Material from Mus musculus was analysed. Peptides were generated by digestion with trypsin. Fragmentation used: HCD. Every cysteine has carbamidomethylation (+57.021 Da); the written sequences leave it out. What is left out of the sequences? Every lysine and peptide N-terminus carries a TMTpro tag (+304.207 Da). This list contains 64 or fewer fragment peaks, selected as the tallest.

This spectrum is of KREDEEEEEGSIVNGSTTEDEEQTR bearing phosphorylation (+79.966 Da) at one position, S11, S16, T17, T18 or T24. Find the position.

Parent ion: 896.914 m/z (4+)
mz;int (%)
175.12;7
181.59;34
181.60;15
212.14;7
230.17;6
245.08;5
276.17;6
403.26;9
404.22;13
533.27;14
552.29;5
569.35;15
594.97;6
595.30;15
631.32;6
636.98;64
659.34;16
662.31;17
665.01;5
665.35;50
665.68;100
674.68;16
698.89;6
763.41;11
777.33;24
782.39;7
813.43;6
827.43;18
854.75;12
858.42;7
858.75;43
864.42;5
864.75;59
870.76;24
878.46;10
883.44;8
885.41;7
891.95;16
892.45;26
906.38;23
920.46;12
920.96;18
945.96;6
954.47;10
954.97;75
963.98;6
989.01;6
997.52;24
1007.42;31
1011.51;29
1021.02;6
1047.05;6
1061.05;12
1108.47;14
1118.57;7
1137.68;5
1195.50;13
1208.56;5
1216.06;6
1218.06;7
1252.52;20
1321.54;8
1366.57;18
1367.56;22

The signal assigned to y10 at 1195.50, y11 at 1252.52 and y12 at 1366.57 is compatible with S11 and not with S16. It is S11, and not T17, that fits y9 at 1108.47, y11 at 1252.52 and y12 at 1366.57. The modification must be on S11, not on T18, to fit y8 at 1007.42, y11 at 1252.52 and y12 at 1366.57. The site is S11, that is, KREDEEEEEGS[Phospho]IVNGSTTEDEEQTR.

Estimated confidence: 0.99
Fragment ions:
mz,ion
954.97,b11-H3PO4 2+
1007.42,y8
1011.51,b12-H3PO4 2+
892.45,b9 2+ iso1
777.33,y6
906.38,y7
1367.56,y12 iso1
1252.52,y11
827.43,b8 2+
920.96,b10 2+ iso1
1366.57,y12
662.31,y5
891.95,b9 2+
569.35,b4 2+
1108.47,y9
533.27,y4
404.22,y3
1195.50,y10
1061.05,b13-H3PO4 2+
920.46,b10 2+
883.44,b9-NH3 2+
175.12,y1
594.97,b9 3+
276.17,y2
1137.68,b4